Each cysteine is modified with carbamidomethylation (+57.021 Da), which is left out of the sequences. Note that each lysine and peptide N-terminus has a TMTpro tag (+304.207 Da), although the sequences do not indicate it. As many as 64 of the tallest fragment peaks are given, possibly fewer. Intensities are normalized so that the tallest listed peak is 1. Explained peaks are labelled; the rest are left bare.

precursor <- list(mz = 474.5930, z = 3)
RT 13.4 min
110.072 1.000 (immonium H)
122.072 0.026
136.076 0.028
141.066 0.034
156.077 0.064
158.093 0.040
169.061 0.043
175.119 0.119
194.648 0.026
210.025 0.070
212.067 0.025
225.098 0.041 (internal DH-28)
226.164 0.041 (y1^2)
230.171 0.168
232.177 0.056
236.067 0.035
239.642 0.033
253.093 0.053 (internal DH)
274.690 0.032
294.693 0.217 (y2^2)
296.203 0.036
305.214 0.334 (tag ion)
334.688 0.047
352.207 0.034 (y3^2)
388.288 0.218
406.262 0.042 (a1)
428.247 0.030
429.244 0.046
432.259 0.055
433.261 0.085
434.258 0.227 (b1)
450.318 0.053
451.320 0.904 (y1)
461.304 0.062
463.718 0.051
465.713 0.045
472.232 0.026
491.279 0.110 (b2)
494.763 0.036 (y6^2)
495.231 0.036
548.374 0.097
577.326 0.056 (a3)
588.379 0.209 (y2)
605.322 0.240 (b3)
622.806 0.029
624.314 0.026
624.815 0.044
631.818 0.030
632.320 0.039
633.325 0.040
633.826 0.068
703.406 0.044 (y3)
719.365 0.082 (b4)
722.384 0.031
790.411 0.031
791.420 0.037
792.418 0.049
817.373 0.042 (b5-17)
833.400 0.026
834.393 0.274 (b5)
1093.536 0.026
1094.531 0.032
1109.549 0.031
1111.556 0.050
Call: EGNNDHK (99%)
PTMs: only the fixed ones; Formula: C47[13C]14H98N14[15N]4O20; Theoretical neutral mass: 1420.7556 Da; Error: +1.1 ppm; Bond coverage: 6 of 6; Neutral mass: 1420.757 Da

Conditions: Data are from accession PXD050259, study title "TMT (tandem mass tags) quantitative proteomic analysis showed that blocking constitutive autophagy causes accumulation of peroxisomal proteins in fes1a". This sample is of Arabidopsis thaliana origin. Conditions of this sample: material: seedlings; medium: MS solid medium. The proteins were cleaved with trypsin. Precursors were fragmented using HCD; instrument: Q Exactive HF.